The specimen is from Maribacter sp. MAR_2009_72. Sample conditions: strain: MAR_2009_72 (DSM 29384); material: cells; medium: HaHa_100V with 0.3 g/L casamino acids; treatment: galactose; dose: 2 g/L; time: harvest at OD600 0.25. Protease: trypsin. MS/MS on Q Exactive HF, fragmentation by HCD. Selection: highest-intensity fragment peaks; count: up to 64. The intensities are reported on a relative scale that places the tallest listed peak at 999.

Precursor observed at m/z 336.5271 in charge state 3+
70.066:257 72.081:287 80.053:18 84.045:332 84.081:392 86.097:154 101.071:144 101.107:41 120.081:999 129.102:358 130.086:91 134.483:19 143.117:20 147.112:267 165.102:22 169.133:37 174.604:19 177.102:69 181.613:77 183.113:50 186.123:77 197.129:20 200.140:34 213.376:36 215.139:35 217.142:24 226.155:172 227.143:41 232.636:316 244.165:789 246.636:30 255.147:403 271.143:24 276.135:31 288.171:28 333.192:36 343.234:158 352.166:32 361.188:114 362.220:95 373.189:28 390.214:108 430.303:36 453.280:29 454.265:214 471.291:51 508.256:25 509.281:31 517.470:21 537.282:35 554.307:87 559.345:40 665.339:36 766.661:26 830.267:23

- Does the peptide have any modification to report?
  No, there is none to report.

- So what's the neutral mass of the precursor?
  The neutral mass is 1006.559 Da, from (m/z − 1.00728) × 3.

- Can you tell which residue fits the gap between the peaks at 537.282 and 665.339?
  Difference 128.057, in line with glutamine (Q) (residue mass 128.059).

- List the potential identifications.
  GKGFFQVPK 0.99

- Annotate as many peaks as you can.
  147.112 y1 | 244.165 y2 | 343.234 y3 | 471.291 y4 | 186.123 b2 | 390.214 b4 | 537.282 b5 | 665.339 b6 | 129.102 y1-H2O | 130.086 y1-NH3 | 226.155 y2-H2O | 453.280 y4-H2O | 454.265 y4-NH3 | 373.189 b4-NH3 | 362.220 a4 | 169.133 internal VP-CO | 197.129 internal VP | 276.135 internal FQ | 333.192 internal KGF | 352.166 internal GFF | 70.066 imm P | 72.081 imm V | 84.045 imm Q-NH3 | 84.081 imm K-NH3 | 101.071 imm Q | 101.107 imm K | 120.081 imm F

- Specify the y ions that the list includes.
  y1, y2, y3 and y4.

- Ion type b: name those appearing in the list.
  b2, b4, b5 and b6.

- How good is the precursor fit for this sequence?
  Calculated m/z 336.5273 implies an error of -0.5 ppm.

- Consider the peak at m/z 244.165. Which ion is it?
  m/z 244.165 is assigned as y2, that is, the last 2 residues (PK), charge 1+.